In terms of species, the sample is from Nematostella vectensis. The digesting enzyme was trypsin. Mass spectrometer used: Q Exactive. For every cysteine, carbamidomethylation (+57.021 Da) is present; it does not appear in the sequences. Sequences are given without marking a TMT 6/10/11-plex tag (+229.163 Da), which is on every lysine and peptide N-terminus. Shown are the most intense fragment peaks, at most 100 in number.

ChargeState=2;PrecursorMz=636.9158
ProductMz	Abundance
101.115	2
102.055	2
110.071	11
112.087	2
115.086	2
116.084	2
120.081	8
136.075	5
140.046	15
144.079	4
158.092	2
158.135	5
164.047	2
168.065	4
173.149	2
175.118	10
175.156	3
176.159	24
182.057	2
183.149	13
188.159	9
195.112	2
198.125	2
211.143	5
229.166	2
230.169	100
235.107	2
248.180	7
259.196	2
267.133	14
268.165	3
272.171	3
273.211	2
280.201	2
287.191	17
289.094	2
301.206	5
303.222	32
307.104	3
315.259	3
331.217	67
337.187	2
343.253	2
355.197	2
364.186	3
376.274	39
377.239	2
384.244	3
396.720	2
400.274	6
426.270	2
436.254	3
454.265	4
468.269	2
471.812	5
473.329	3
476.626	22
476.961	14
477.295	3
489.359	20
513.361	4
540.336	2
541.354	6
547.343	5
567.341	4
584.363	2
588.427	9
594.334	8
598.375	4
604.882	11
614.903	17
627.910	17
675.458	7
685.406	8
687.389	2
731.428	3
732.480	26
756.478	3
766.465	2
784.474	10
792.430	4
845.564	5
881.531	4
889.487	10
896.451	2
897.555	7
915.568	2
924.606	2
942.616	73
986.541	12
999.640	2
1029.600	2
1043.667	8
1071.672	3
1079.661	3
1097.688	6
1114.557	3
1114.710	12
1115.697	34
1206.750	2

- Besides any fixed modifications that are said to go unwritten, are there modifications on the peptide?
  No, none.

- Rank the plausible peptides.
  - TPIGSVIK (confidence 99%)

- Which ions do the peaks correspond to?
  tag ion: 230.169
y7: 942.616
b1: 331.217
y1: 376.274
a1: 303.222
y5: 732.480
y2: 489.359
parent-18(2+): 627.910
b6: 784.474
y3: 588.427
b5: 685.406
b7: 897.555
y4: 675.458
a2: 400.274
b3: 541.354
y6: 845.564
y7(2+): 471.812
int(PIGSV): 454.265
a3: 513.361
b4: 598.375
a6: 756.478
int(PIG): 268.165
y7-18: 924.606
b6-18: 766.465
int(PIGS): 355.197

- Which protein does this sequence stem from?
  Amine oxidase (NEMVEDRAFT_v1g136792, A7SXJ4), residues 280 to 287.